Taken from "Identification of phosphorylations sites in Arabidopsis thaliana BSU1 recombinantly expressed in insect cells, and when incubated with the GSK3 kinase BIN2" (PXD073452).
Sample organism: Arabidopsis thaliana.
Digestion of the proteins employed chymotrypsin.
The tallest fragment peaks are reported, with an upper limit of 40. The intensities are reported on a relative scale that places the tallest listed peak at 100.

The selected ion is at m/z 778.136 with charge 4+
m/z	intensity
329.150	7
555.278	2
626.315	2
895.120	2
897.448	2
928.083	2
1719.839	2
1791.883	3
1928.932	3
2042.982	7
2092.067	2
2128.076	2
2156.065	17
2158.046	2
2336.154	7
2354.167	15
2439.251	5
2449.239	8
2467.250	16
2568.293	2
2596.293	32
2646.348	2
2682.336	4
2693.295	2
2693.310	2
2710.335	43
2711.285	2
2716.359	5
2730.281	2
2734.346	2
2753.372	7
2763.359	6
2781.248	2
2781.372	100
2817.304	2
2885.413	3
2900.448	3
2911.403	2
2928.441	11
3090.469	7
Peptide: IM(+15.99)RSTSEIAMDRLAEAHNLPTIENAFY, probability 50%; IMRSTSEIAM(+15.99)DRLAEAHNLPTIENAFY, probability 40%
Neutral mass: 3108.515 Da
Marked peaks, assuming the first:
329.150	7	y2+
555.278	2	internal PTIEN
626.315	2	internal PTIENA
895.120	2	unknown
897.448	2	unknown
928.083	2	unknown
1719.839	2	unknown
1791.883	3	b16+
1928.932	3	b17+
2042.982	7	b18+
2092.067	2	b19-CH4SO+
2128.076	2	a19+
2156.065	17	b19+
2158.046	2	y19-H2O+
2336.154	7	b21-H2O+
2354.167	15	b21+
2439.251	5	a22+
2449.239	8	b22-H2O+
2467.250	16	b22+
2568.293	2	a23+
2596.293	32	b23+
2646.348	2	b24-CH4SO+
2682.336	4	a24+
2693.295	2	y24+
2693.310	2	unknown
2710.335	43	b24+
2711.285	2	unknown
2716.359	5	unknown
2730.281	2	unknown
2734.346	2	unknown
2753.372	7	a25+
2763.359	6	b25-H2O+
2781.248	2	unknown
2781.372	100	b25+
2817.304	2	unknown
2885.413	3	unknown
2900.448	3	a26+
2911.403	2	b26-NH3+
2928.441	11	b26+
3090.469	7	unknown